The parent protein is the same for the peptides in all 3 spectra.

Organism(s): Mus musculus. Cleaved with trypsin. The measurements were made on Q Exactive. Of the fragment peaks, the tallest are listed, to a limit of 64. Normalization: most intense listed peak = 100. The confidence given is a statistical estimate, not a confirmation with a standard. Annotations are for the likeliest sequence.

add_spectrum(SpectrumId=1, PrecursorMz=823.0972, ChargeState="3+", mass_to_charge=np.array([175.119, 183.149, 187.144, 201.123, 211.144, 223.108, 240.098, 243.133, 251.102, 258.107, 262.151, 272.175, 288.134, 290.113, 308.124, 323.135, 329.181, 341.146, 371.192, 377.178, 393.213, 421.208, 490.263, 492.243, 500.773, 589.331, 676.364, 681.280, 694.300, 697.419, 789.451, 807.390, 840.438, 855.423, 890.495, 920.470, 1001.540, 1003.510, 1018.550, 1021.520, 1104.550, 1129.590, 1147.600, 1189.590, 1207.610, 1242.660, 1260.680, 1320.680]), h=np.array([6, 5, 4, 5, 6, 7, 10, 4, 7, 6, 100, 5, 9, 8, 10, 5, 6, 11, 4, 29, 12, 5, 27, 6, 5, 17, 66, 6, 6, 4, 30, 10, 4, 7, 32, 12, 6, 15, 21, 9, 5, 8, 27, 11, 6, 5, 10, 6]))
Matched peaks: y1 = 175.119, y2 = 262.151, y3 = 377.178, y4 = 490.263, y5 = 589.331, y6 = 676.364, y7 = 789.451, y8 = 890.495, y9 = 1018.550, y10 = 1147.600, y11 = 1260.680, b2 = 251.102, b3 = 308.124, b4 = 421.208, b5 = 492.243, b7 = 694.300, b8 = 807.390, b9 = 920.470, b10 = 1021.520, b11 = 1207.610, b12 = 1320.680, y9-H2O++ = 500.773, y10-H2O = 1129.590, y11-H2O = 1242.660, b3-H2O = 290.113, b10-H2O = 1003.510, b11-H2O = 1189.590, a2 = 223.108, a4 = 393.213, internal-IS = 201.123, internal-EQ-H2O = 240.098, internal-IE = 243.133, internal-EQ = 258.107, internal-TW = 288.134, internal-SGLA = 329.181, internal-IEQ = 371.192
Call: YSGLASDLLTWIEQTISVLN(+0.98)SR (confidence 0.99)

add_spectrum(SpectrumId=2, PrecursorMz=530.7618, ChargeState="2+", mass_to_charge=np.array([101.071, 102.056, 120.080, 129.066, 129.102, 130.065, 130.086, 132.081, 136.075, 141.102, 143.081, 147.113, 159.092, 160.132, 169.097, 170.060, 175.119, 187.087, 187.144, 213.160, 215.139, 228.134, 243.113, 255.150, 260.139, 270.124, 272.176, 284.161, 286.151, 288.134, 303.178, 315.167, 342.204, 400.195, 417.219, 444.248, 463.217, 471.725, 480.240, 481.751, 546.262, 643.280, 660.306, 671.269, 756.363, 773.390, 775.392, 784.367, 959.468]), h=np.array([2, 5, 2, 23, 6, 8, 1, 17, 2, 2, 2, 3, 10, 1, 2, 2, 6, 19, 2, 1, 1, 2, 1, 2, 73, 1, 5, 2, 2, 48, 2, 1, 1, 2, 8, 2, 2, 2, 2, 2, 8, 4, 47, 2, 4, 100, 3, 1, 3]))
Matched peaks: y1 = 175.119, y2 = 303.178, y3 = 417.219, y4 = 546.262, y5 = 660.306, y6 = 773.390, y7 = 959.468, y7++ = 480.240, b2 = 288.134, y2-NH3 = 286.151, y3-NH3 = 400.195, y5-NH3 = 643.280, y6-NH3 = 756.363, y7-NH3++ = 471.725, b2-H2O = 270.124, a2 = 260.139, internal-LN = 228.134, immonium Q = 101.071, immonium E = 102.056, immonium W = 159.092
Call: TWLNENQR (confidence 0.99)

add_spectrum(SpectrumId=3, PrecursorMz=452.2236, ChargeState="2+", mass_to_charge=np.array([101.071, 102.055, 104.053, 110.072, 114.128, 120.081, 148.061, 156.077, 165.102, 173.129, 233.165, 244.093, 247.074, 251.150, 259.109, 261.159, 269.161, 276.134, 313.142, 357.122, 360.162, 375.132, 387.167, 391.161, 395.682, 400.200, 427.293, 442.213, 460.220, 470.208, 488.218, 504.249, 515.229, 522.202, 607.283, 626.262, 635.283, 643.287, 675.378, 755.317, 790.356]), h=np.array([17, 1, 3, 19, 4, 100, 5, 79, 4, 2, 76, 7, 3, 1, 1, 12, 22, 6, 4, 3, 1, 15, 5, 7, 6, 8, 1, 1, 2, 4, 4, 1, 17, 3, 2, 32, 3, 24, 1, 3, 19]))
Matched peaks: y1 = 156.077, y2 = 269.161, y3 = 400.200, y4 = 515.229, y5 = 643.287, y6 = 790.356, y6++ = 395.682, b2 = 261.159, b4 = 504.249, b5 = 635.283, y2-H2O = 251.150, y5-NH3 = 626.262, y5-H2O++ = 313.142, y6-NH3++ = 387.167, a2 = 233.165, internal-QD = 244.093, internal-DM = 247.074, internal-FQ = 276.134, internal-DML = 360.162, internal-QDM = 375.132, internal-FQD = 391.161, internal-QDML = 488.218, internal-FQDM = 522.202, immonium Q = 101.071, immonium M = 104.053, immonium H = 110.072, immonium F = 120.081
Call: LFQDMLH (confidence 0.99)

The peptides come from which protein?
Spectrin beta chain, erythrocytic (Sptb, P15508).